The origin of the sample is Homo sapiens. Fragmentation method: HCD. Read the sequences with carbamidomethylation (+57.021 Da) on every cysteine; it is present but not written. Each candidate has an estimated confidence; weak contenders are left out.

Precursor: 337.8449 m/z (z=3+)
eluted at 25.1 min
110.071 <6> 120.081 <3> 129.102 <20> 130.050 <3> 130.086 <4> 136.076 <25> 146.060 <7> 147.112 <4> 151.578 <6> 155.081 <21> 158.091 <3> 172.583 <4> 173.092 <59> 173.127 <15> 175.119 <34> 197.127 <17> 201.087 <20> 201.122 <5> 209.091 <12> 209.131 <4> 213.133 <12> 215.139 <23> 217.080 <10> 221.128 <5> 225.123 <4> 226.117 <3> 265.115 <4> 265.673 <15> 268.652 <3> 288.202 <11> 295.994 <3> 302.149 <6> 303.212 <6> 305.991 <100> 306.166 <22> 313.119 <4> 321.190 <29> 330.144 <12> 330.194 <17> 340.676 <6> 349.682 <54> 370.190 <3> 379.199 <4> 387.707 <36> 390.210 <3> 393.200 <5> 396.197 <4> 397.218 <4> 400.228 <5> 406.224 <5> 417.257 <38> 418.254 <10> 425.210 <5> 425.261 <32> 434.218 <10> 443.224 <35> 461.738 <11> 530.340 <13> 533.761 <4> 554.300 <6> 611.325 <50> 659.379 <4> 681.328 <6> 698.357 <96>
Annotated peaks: 698.357 y6, 173.092 a2, 349.682 y6(2+), 611.325 y5, 175.119 y1, 425.261 y3, 306.166 y5(2+), 201.087 b2, 173.127 int(IS-CO), 213.133 y3(2+), 288.202 y2, 461.738 y8-H2O(2+), 340.676 y6-H2O(2+), 110.071 imm(H), 554.300 y4, 681.328 y6-NH3, 406.224 y7(2+), 201.122 int(IS), 397.218 y7-H2O(2+), 158.091 y1-NH3, 268.652 y4-H2O(2+)
Proposed peptide: AEISGEHLR
ID confidence: 0.99
Other candidates: none in contention
Chemical formula: C42H70N14O15 | Theoretical neutral mass: 1010.5145 Da | Matched intensity: 46% | Protein match: Glypican-1 (GPC1, P35052) | Residues: 52-60 | Precursor neutral mass: 1010.513 Da